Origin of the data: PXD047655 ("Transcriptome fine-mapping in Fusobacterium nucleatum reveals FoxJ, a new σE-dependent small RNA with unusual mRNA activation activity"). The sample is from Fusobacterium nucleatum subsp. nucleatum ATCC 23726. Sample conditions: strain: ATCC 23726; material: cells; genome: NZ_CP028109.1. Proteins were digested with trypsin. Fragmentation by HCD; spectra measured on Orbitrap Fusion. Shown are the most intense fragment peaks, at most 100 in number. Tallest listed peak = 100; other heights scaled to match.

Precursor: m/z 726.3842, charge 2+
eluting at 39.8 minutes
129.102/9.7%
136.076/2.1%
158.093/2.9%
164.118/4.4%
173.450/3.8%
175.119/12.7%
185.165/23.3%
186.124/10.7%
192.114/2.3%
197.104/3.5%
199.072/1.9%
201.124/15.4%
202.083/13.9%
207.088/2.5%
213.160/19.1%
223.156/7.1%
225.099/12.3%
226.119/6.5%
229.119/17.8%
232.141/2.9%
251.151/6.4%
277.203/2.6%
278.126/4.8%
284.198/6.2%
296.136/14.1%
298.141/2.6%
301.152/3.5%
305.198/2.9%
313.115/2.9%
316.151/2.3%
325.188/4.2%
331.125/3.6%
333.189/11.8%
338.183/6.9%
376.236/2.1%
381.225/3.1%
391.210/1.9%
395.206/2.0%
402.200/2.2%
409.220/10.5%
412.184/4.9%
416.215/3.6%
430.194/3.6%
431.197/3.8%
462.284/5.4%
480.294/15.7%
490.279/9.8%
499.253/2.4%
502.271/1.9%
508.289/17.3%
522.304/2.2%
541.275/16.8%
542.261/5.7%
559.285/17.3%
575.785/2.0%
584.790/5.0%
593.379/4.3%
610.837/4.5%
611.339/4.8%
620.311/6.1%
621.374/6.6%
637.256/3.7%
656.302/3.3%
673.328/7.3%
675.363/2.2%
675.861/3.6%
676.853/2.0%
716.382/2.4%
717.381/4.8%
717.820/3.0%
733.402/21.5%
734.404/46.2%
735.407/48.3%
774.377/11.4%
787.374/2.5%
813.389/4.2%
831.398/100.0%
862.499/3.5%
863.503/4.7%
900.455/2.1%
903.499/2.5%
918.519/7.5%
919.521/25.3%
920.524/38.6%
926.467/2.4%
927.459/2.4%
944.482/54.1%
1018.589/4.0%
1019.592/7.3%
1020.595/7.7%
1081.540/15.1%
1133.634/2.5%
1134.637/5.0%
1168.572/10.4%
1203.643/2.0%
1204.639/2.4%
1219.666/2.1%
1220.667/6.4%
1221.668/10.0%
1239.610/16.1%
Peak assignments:
ion	m/z
y1+	175.119
y2+	232.141
y3+	333.189
y5+	559.285
y6+	673.328
y7+	774.377
y8+	831.398
y9+	944.482
y10+	1081.540
y10++	541.275
y11+	1168.572
y11++	584.790
y12+	1239.610
y12++	620.311
y13++	676.853
b2+	213.160
b3+	284.198
b5+	508.289
b6+	621.374
y1-NH3+	158.093
y5-NH3+	542.261
y6-NH3+	656.302
y8-H2O+	813.389
y9-H2O+	926.467
y9-NH3+	927.459
y11-H2O++	575.785
b5-H2O+	490.279
a2+	185.165
a5+	480.294
a6+	593.379
precursor-H2O++	717.381
int. SH-CO	197.104
int. SH-H2O	207.088
int. HI-CO	223.156
int. SH	225.099
int. HI	251.151
int. ASH-H2O	278.126
int. ASH	296.136
int. SHI	338.183
int. SHIG	395.206
int. IASH	409.220
Call: VIASHIGTNPETGR - very strong
Elemental formula: C61H102N20O21
Theoretical neutral mass: 1450.7528 Da
Mass error: +0.7 ppm
Explained intensity: 53%
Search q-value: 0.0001
Source protein: 3-oxoacid CoA-transferase, A subunit (ctfA, D5RCS0)
Protein positions: 73-86